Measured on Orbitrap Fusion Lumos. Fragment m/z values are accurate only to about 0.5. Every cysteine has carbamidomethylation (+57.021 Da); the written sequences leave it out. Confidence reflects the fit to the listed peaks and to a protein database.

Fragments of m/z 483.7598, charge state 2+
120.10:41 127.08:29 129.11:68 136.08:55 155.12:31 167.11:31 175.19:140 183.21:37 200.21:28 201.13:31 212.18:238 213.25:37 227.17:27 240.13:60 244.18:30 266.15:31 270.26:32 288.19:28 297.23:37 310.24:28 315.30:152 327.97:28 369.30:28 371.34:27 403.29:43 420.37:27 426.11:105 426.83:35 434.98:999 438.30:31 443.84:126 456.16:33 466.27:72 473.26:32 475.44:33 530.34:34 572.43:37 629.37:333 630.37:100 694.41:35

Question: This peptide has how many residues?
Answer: 9 residues in total.

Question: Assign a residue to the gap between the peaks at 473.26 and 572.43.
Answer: A difference of 99.17 is observed; it matches valine (V), residue mass 99.07.

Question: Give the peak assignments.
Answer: y1+ = 175.19, y4+ = 473.26, y5+ = 572.43, y6+ = 629.37, y6++ = 315.30, b2-H3PO4+ = 127.08, b3-H3PO4+ = 240.13, b4-H3PO4+ = 297.23, b8-H3PO4+ = 694.41, a3+ = 310.24, prec-H3PO4++ = 434.98, y6+ isotope = 630.37

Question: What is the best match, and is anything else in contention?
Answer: {"GS[Phospho]LGVIKGR": 0.99}

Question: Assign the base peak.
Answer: That peak, m/z 434.98, is prec-H3PO4++: the whole peptide after loss of phosphoric acid.

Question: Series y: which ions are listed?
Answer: y1, y4, y5 and y6.

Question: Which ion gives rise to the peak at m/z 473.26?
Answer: mz=473.26; ion=y4+; description=the last 4 residues (IKGR), charge 1+